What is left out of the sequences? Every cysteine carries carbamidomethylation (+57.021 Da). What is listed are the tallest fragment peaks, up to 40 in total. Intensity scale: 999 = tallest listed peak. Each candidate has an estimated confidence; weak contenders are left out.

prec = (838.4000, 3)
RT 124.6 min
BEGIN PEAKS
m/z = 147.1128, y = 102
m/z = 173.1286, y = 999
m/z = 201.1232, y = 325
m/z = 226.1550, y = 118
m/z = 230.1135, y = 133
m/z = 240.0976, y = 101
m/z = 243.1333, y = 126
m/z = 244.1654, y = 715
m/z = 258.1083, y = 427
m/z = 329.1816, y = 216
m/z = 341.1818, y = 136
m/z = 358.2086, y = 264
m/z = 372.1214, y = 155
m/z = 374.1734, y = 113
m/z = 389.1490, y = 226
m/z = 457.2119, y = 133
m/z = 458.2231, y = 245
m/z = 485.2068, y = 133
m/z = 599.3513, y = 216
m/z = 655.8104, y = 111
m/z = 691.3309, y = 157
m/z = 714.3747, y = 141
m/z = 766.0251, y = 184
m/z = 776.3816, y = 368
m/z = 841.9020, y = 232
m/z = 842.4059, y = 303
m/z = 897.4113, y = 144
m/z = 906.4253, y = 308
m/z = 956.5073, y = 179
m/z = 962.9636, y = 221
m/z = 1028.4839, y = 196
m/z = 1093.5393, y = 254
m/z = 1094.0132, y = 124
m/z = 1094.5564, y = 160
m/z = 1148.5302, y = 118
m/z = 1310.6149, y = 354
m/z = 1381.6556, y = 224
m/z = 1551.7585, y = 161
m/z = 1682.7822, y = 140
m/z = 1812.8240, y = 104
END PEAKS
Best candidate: TVQEMIEMGLAGCHIEDQINPK - near certain, 99%
Modified residues: only the fixed ones; Calculated monoisotopic mass: 2512.1760 Da; Mass error: +0.9 ppm; Bonds covered: 15 of 21; Neutral mass: 2512.178 Da
What each peak is:
* 147.1128 = y1
* 173.1286 = a2
* 201.1232 = b2
* 226.1550 = y2-H2O
* 230.1135 = int(QE-CO)
* 240.0976 = int(QE-H2O)
* 243.1333 = int(IE)
* 244.1654 = y2
* 258.1083 = int(QE)
* 329.1816 = b3
* 341.1818 = y3-NH3
* 358.2086 = y3
* 374.1734 = int(EMI)
* 389.1490 = int(QEM)
* 458.2231 = b4
* 599.3513 = y5
* 655.8104 = y11++
* 691.3309 = y12++
* 714.3747 = y6
* 776.3816 = y14++
* 841.9020 = y15++
* 842.4059 = y15++ isotope
* 897.4113 = y16-H2O++
* 906.4253 = y16++
* 956.5073 = y8
* 962.9636 = y17++
* 1028.4839 = y18++
* 1148.5302 = y20-NH3++
* 1310.6149 = y11
* 1381.6556 = y12
* 1551.7585 = y14

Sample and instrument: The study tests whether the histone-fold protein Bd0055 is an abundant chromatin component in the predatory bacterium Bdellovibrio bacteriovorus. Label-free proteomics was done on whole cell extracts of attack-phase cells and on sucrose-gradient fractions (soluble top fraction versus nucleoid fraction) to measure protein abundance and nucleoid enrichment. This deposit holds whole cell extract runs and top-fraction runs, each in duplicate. Experimental condition: organism: Bdellovibrio bacteriovorus; material: cells; extract: whole cell extract; method: Q Exactive, HCD, 120 min gradient. enzyme=trypsin. Fragmentation technique: HCD.